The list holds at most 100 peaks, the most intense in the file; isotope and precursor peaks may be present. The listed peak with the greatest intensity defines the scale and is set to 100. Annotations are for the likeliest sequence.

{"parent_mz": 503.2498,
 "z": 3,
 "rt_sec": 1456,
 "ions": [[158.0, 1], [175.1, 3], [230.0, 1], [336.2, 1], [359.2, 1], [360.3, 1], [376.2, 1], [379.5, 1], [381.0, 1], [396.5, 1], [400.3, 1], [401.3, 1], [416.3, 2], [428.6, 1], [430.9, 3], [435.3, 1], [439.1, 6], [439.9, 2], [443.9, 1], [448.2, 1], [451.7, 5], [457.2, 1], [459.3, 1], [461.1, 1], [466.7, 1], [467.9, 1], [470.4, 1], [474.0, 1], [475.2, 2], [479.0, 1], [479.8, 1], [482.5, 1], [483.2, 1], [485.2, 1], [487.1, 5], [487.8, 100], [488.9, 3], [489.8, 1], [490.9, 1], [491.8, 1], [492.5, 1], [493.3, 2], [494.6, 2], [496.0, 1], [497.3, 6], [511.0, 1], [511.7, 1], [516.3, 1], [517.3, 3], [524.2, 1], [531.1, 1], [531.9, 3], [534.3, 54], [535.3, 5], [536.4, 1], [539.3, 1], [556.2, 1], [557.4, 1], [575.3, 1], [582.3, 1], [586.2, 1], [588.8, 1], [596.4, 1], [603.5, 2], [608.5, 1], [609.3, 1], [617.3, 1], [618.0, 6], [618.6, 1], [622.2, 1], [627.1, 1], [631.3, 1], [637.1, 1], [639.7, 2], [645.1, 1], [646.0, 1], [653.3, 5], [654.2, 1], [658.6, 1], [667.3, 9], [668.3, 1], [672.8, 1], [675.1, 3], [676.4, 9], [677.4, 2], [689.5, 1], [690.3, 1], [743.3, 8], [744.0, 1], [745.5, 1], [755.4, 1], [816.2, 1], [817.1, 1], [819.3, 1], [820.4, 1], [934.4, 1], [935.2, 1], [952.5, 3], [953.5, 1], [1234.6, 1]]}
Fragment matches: y1 = 175.1, b7++ = 487.8, precursor-H2O+++ = 497.3, y4 = 534.3, y4 isotope = 535.3, b9++ = 618.0, y5-H2O = 653.3, y5-H2O isotope = 654.2, b10++ = 667.3
Match: [TMT6plex]-SASFNTDPYVR with a sodium ion in place of a proton (+21.982 Da); the site is not settled [0.40] / another sequence or form [0.60]

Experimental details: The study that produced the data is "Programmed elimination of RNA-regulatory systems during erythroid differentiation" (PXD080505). Organisms in this study: Homo sapiens and Mus musculus. The sample: material: sorted blood reticulocytes; method: TMT multiplexed, SPS-MS3 with FAIMS; fraction: BPRP fraction 01. Digestion enzyme: trypsin. Note that fragmentation was by CID. Fragment masses are of low resolution, good to about 0.5 m/z.